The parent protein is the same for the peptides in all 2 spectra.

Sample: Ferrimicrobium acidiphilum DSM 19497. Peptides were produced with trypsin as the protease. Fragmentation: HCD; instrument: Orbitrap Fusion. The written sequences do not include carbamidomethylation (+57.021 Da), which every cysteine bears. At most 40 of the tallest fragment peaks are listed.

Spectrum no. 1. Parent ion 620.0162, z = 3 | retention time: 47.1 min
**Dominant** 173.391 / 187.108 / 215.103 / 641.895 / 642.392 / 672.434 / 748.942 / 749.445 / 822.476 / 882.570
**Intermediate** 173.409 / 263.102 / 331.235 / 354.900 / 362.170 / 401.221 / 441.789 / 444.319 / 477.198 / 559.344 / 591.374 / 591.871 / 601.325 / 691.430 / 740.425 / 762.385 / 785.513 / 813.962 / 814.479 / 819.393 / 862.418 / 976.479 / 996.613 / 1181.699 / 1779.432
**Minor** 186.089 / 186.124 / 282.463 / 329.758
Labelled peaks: 331.235 = y3; 444.319 = y4; 559.344 = y5; 672.434 = y6; 785.513 = y7; 882.570 = y8; 441.789 = y8++; 996.613 = y9; 591.374 = y11++; 641.895 = y12++; 691.430 = y13++; 748.942 = y14++; 822.476 = y15++; 215.103 = b2; 362.170 = b3; 477.198 = b4; 976.479 = b9; 740.425 = y14-NH3++; 813.962 = y15-NH3++; 187.108 = a2; 186.124 = int GK; 263.102 = int FD; 591.871 = y11++ isotope; 642.392 = y12++ isotope; 749.445 = y14++ isotope
Interpretation: DVFDVTGKNPLLDIALK (prob. 0.99)

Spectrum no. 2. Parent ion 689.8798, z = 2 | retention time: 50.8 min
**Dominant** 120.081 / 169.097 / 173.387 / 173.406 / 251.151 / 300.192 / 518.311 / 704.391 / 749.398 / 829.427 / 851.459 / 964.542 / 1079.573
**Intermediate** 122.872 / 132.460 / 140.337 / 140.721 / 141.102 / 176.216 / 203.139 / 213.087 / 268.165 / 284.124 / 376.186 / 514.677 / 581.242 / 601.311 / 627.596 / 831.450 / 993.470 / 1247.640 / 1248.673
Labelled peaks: 203.139 = y2; 300.192 = y3; 251.151 = b2; 518.311 = b5; 704.391 = b6; 851.459 = b7; 964.542 = b8; 1079.573 = b9; 141.102 = int PA-CO; 169.097 = int PA; 213.087 = int DP; 268.165 = int LPG; 284.124 = int DPA; 376.186 = int FLD; 601.311 = int PGIWF; 120.081 = imm(F)
Interpretation: HLPGIWFLDPAL (prob. 0.99)

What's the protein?
Citrate synthase (aarA, A0A0D8FWD8).

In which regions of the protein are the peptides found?
HLPGIWFLDPAL (33-44), DVFDVTGKNPLLDIALK (321-337).

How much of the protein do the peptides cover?
They cover 7% of the protein, 29 of its 422 residues.